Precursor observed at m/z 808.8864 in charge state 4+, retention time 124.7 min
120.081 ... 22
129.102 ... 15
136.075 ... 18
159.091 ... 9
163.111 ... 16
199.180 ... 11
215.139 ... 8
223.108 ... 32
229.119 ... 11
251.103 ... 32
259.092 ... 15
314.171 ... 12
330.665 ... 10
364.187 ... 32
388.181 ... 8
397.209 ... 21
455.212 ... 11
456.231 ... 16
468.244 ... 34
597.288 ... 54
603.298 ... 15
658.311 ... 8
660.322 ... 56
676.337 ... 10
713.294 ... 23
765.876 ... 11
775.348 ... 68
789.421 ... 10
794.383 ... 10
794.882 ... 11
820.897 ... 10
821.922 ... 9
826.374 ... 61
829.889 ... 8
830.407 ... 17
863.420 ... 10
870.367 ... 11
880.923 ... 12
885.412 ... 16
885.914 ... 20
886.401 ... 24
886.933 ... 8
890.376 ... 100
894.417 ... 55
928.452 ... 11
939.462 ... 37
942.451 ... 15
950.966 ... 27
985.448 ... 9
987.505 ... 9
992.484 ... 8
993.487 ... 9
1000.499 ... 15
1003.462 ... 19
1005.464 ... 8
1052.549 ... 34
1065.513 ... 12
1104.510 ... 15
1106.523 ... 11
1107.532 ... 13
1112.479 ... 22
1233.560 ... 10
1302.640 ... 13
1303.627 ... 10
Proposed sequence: EEITMEHLEPHLQAEIVETIDN(deam)GFGHSR
Confidence: 99%
Other possibilities: none found
Mods: deamidation on N22
Molecular formula: C139H214N38O49S
Mass error: +0.7 ppm
Explained intensity: 51%
Cleavages seen: 15 of 27
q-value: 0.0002
Protein: Torsin-3A (TOR3A, Q9H497)
Neutral mass: 3231.516 Da
Ion assignments: 120.08 imm. F, 215.14 internal-IT, 229.12 internal-VE, 259.09 b2, 314.17 internal-AEI, 330.67 y6^2+, 388.18 y7^2+, 455.21 b4-18, 456.23 y4, 603.30 y5, 660.32 y6, 676.34 internal-PHLQAE, 775.35 y7, 794.38 b13^2+, 794.88 b13^2+ 13C, 820.90 b14-18^2+, 829.89 b14^2+, 870.37 b7, 885.41 b15-18^2+, 885.91 b15-17^2+, 890.38 y8, 894.42 b15^2+, 942.45 b16-17^2+, 950.97 b16^2+, 985.45 y9-18, 1000.50 b17^2+, 1003.46 y9, 1104.51 y10, 1106.52 b19-18^2+, 1112.48 b9, 1233.56 y11

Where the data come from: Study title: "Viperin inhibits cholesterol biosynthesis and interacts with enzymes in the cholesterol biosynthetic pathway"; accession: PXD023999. Sampled organism(s): Homo sapiens. Experimental condition: strain: HEK293T; material: cells; genotype: 3x-FLAG-viperin overexpression; treatment: anti-FLAG pull-down; extract: anti-FLAG immunoprecipitation. The digestion used trypsin. Fragmentation was carried out by HCD, with Orbitrap Fusion as the instrument.